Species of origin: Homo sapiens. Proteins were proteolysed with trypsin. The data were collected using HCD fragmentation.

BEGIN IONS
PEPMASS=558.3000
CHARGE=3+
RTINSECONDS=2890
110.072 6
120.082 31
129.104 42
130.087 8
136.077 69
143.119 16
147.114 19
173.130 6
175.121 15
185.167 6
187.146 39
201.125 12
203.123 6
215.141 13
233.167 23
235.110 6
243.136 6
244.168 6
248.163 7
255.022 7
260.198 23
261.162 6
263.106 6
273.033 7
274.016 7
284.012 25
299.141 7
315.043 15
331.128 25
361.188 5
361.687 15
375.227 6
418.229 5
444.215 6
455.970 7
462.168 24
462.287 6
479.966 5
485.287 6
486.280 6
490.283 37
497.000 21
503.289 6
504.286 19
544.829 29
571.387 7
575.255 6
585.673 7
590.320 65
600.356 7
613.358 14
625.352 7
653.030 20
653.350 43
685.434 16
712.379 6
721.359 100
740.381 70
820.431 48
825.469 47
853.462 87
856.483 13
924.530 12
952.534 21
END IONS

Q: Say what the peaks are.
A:
- 147.11: y1 +K
- 260.20: y2 +I
- 375.23: y3 +D
- 503.29: y4 +Q
- 590.32: y5 +S
- 721.36: y6 +M
- 361.19: y6++
- 820.43: y7 +V
- 490.28: b4
- 653.35: b5 +Y
- 740.38: b6 +S
- 853.46: b7 +L
- 952.53: b8 +V
- 129.10: y1-H2O
- 130.09: y1-NH3
- 243.14: y4-H2O++
- 361.69: b6-H2O++
- 418.23: b7-H2O++
- 462.29: a4
- 625.35: a5
- 825.47: a7
- 173.13: internal SL-CO
- 201.13: internal SL
- 331.13: internal SQD
- 444.22: internal SQDI
- 462.17: internal MSQD
- 136.08: immonium Y

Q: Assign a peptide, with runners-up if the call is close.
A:
* RGLYYSLVMSQDIK | confident, 99%

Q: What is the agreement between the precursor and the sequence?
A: The mass error is +7.6 ppm, as the calculated m/z is 558.2958.